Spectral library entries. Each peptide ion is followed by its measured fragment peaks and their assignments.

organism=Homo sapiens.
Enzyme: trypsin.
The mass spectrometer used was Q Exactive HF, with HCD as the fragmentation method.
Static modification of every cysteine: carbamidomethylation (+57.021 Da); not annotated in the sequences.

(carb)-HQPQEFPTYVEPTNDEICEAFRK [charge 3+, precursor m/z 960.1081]
120.081 ... 19 <imm F>
129.102 ... 12 <y1-H2O+>
136.076 ... 75 <imm Y>
153.077 ... 20 <a1+>
155.093 ... 22
171.113 ... 14 <internal PT-CO>
181.073 ... 38 <b1+>
181.097 ... 19 <internal PT-H2O>
199.108 ... 17 <internal PT>
226.118 ... 23 <internal QP>
235.145 ... 13
249.098 ... 16
266.125 ... 40
292.104 ... 27 <b2-NH3+>
309.131 ... 51 <b2+>
344.161 ... 14
355.160 ... 22 <internal PQE>
502.229 ... 26 <internal PQEF>
517.215 ... 12 <b4-NH3+>
521.320 ... 21 <y4+>
590.283 ... 15 <internal PTYVE>
646.258 ... 26 <b5-NH3+>
663.284 ... 16 <b5+>
740.345 ... 15 <y12++>
767.344 ... 25
793.327 ... 29 <b6-NH3+>
810.372 ... 56
923.481 ... 18 <y7+>
973.412 ... 13
990.437 ... 17 <b8-H2O+>
1046.482 ... 14
1052.515 ... 22 <y8+>
1053.505 ... 16
1167.540 ... 14 <y9+>
1281.592 ... 21 <y10+>
1351.592 ... 15
1382.622 ... 16 <y11+>
1479.691 ... 100 <y12+>
1608.743 ... 26 <y13+>
2069.948 ... 12
Confidence: fairly confident, 90%

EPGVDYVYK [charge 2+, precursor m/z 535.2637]
120.081 ... 7
129.102 ... 100 <y1-H2O+>
130.087 ... 20 <y1-NH3+>
136.076 ... 20 <imm Y>
147.113 ... 34 <y1+>
157.097 ... 10 <internal GV>
173.129 ... 5
181.097 ... 45
193.109 ... 6
209.092 ... 60 <b2-H2O+>
221.103 ... 43
235.144 ... 10 <internal YV-CO>
251.102 ... 13 <internal DY-CO>
263.139 ... 7 <internal YV>
272.124 ... 19 <internal GVD>
279.097 ... 27 <internal DY>
292.166 ... 9 <y2-H2O+>
299.061 ... 7
306.193 ... 8
310.176 ... 66 <y2+>
316.177 ... 6
320.171 ... 18
337.187 ... 24
338.185 ... 5
365.181 ... 10 <b4-H2O+>
378.163 ... 19 <internal VDY>
403.208 ... 9
404.211 ... 10
407.192 ... 8
409.244 ... 15 <y3+>
421.219 ... 30
422.222 ... 35
435.187 ... 11 <internal GVDY>
480.209 ... 18 <b5-H2O+>
507.313 ... 13
572.307 ... 18 <y4+>
636.335 ... 7
687.335 ... 41 <y5+>
690.249 ... 8
843.423 ... 25 <y7+>
Confidence: confident, 99%

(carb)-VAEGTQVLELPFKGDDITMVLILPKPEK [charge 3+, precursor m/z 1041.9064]
120.081 ... 11 <imm F>
129.102 ... 27 <y1-H2O+>
138.055 ... 11
143.081 ... 48 <b1+>
201.087 ... 19 <internal AE>
214.118 ... 41 <b2+>
226.155 ... 53 <internal PK>
258.108 ... 16 <internal AEG>
343.160 ... 21 <b3+>
373.208 ... 93 <y3+>
400.177 ... 13 <b4+>
413.215 ... 11
483.220 ... 13 <b5-H2O+>
487.209 ... 13
501.231 ... 14 <b5+>
586.282 ... 12
598.355 ... 100 <y5+>
660.289 ... 12
711.443 ... 50 <y6+>
728.356 ... 40 <b7+>
773.381 ... 23
824.526 ... 39 <y7+>
828.407 ... 12
856.418 ... 13
874.430 ... 19
937.607 ... 48 <y8+>
1021.070 ... 23 <y18++>
1036.680 ... 24 <y9+>
1077.619 ... 14 <y19++>
1104.541 ... 11
1167.715 ... 14 <y10+>
1198.688 ... 14 <y21++>
1248.713 ... 12
1268.765 ... 22 <y11+>
1391.788 ... 13
1442.797 ... 17
1443.797 ... 36
1668.926 ... 16 <y15+>
1669.896 ... 12
2041.121 ... 12 <y18+>
Confidence: fairly confident, 90%